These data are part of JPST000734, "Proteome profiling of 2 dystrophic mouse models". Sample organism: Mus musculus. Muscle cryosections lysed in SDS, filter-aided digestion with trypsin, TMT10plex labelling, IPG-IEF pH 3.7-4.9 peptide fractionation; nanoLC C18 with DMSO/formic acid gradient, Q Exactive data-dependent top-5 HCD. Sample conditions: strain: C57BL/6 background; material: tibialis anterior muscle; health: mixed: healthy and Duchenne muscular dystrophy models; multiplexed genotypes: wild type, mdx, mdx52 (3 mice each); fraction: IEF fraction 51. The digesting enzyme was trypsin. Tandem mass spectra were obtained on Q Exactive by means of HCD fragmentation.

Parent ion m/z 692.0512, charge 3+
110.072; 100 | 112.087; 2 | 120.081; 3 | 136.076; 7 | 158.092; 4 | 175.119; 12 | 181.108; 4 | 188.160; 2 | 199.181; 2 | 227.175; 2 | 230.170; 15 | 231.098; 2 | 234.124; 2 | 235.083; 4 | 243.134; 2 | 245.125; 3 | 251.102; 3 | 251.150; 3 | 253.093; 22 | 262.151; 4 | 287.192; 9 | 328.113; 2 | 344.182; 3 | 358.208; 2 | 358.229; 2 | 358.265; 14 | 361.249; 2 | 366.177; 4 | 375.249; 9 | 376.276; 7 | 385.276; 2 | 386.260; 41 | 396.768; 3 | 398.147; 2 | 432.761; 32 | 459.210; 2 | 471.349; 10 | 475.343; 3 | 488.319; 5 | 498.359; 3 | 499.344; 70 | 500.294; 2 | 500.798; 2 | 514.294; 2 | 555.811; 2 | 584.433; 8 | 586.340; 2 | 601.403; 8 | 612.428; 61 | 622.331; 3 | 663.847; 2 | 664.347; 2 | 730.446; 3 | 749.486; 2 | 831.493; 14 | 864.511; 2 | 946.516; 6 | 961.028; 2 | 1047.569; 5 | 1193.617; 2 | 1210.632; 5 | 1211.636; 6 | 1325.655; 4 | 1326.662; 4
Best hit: (tmt)-GVILHDYTDTELLLSR [99%]
Elemental formula: C90[13C]4H153N22[15N]O29
Precursor error: +0.4 ppm
Backbone bonds with an ion: 14 of 15
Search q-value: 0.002
From protein: [F-actin]-monooxygenase MICAL3 (Mical3, Q8CJ19)
Neutral mass: 2073.132 Da
Stretches of unproven order: none
Explained peaks:
110.072; 100 "immonium H" | 112.087; 2 "immonium R-NH3" | 120.081; 3 "none" | 136.076; 7 "immonium Y" | 158.092; 4 "y(1)-NH3" | 175.119; 12 "y(1)" | 181.108; 4 "none" | 188.160; 2 "none" | 199.181; 2 "internal-IL-CO" | 227.175; 2 "internal-IL" | 230.170; 15 "intact tag" | 231.098; 2 "internal-TE" | 234.124; 2 "none" | 235.083; 4 "none" | 243.134; 2 "internal-EL" | 245.125; 3 "y(2)-NH3" | 251.102; 3 "none" | 251.150; 3 "internal-LH" | 253.093; 22 "internal-HD" | 262.151; 4 "y(2)" | 287.192; 9 "b(1)" | 328.113; 2 "none" | 344.182; 3 "internal-TEL" | 358.208; 2 "y(3)-NH3" | 358.229; 2 "none" | 358.265; 14 "a(2)" | 361.249; 2 "none" | 366.177; 4 "internal-LHD" | 375.249; 9 "b(5)^2" | 376.276; 7 "none" | 385.276; 2 "none" | 386.260; 41 "b(2)" | 396.768; 3 "none" | 398.147; 2 "none" | 432.761; 32 "b(6)^2" | 459.210; 2 "internal-DTEL" | 471.349; 10 "a(3)" | 475.343; 3 "none" | 488.319; 5 "y(4)" | 498.359; 3 "none" | 499.344; 70 "b(3)" | 500.294; 2 "none" | 500.798; 2 "none" | 514.294; 2 "b(7)^2" | 555.811; 2 "b(8)-H2O^2" | 584.433; 8 "a(4)" | 586.340; 2 "none" | 601.403; 8 "y(5)" | 612.428; 61 "b(4)" | 622.331; 3 "b(9)^2" | 663.847; 2 "b(10)-H2O^2" | 664.347; 2 "b(10)-H2O^2 isotope" | 730.446; 3 "y(6)" | 749.486; 2 "b(5)" | 831.493; 14 "y(7)" | 864.511; 2 "b(6)" | 946.516; 6 "y(8)" | 961.028; 2 "none" | 1047.569; 5 "y(9)" | 1193.617; 2 "none" | 1210.632; 5 "y(10)" | 1211.636; 6 "y(10) isotope" | 1325.655; 4 "y(11)" | 1326.662; 4 "y(11) isotope"